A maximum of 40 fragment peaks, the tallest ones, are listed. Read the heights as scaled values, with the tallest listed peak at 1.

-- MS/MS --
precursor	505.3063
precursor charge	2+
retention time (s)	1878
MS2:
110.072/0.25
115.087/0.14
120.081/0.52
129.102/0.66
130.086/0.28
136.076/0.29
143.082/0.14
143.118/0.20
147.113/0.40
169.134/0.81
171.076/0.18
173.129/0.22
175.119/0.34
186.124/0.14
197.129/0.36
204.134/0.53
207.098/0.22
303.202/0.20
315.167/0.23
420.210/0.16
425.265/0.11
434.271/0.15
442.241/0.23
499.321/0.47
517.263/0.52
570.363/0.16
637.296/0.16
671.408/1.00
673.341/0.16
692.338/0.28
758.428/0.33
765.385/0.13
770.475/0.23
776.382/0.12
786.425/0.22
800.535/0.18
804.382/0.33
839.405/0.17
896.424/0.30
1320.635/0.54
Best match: AAPVTAPVVGK (confident)
Elemental formula: C46H80N12O13 | Error: +1.3 ppm | Backbone bonds with an ion: 8 of 10 | Protein's organism: Mus musculus | Specificity: one end was not made by the enzyme
Ion assignments: 115.087 = a2, 129.102 = y1-H2O, 130.086 = y1-NH3, 143.082 = b2, 147.113 = y1, 186.124 = y2-H2O, 204.134 = y2, 303.202 = y3, 425.265 = y9-H2O^2, 434.271 = y9^2, 499.321 = y5, 570.363 = y6, 671.408 = y7, 770.475 = y8

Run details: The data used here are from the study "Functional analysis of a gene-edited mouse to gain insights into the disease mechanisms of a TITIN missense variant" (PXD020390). In terms of species, the sample is from Mus musculus. Proteolysis was carried out with trypsin. What were the spectra measured on? Q Exactive.